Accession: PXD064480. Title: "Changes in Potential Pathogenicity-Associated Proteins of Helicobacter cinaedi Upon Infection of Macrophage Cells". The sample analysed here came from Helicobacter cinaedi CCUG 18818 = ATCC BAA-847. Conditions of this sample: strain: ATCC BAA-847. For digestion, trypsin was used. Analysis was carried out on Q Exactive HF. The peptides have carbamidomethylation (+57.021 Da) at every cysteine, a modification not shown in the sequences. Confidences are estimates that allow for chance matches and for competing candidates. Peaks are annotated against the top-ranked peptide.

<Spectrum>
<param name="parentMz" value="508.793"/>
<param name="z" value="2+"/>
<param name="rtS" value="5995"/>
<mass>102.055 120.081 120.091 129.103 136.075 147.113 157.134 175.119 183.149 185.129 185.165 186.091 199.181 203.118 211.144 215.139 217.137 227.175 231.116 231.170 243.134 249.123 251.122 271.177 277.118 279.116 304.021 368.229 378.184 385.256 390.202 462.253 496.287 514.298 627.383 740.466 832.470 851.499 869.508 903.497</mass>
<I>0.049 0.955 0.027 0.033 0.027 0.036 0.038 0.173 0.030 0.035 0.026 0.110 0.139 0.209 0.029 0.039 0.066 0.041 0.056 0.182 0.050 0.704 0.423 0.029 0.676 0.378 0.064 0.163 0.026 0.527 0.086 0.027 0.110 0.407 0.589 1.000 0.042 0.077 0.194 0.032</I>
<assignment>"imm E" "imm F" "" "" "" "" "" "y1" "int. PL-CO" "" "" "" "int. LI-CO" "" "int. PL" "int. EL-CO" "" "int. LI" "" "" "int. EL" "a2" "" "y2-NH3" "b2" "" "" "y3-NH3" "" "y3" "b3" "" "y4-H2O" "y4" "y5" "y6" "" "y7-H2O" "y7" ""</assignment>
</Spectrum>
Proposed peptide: FELIEPLR
Reliability: 99%
Modified residues: none; Share of listed intensity explained: 77%; Backbone bonds with an ion: 6 of 7; Protein's organism: Helicobacter cinaedi; Stretches of unproven order: P6-L7